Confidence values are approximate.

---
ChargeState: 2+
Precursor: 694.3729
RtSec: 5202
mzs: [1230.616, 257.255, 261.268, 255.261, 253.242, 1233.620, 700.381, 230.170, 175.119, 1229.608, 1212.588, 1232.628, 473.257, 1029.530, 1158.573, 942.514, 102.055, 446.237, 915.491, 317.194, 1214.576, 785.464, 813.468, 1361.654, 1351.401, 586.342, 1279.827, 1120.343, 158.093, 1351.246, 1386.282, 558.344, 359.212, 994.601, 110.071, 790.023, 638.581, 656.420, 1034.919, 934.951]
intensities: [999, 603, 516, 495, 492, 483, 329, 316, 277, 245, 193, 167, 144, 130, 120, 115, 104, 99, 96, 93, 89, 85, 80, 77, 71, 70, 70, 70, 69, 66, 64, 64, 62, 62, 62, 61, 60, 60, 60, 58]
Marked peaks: 102.06 is Imm-E, 158.09 is y1-NH3, 175.12 is y1, 230.17 is whole tag, 317.19 is y3, 359.21 is b1, 446.24 is y4, 473.26 is b2, 558.34 is a3, 586.34 is b3, 700.38 is b4, 813.47 is b5, 915.49 is y8, 942.51 is b6, 1029.53 is y9
Top candidate: (tmt)-ENINIEEAAR (confidence 0.99)
Mass error: +0.5 ppm
Share of listed intensity explained: 28%
Bonds covered: 8 of 9
Taxon: Mytilus galloprovincialis
Measured neutral mass: 1386.731 Da

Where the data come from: Species: Mytilus galloprovincialis. Sample conditions: run type: fraction series; material: gills; mixed conditions: control, solvent control (acetone) and TDCPP 10 µg/L at 7 and 28 days; extract: high pH reversed-phase peptide fraction; fraction: fraction 1. Protease for the digest: trypsin. Run on LTQ Orbitrap Elite.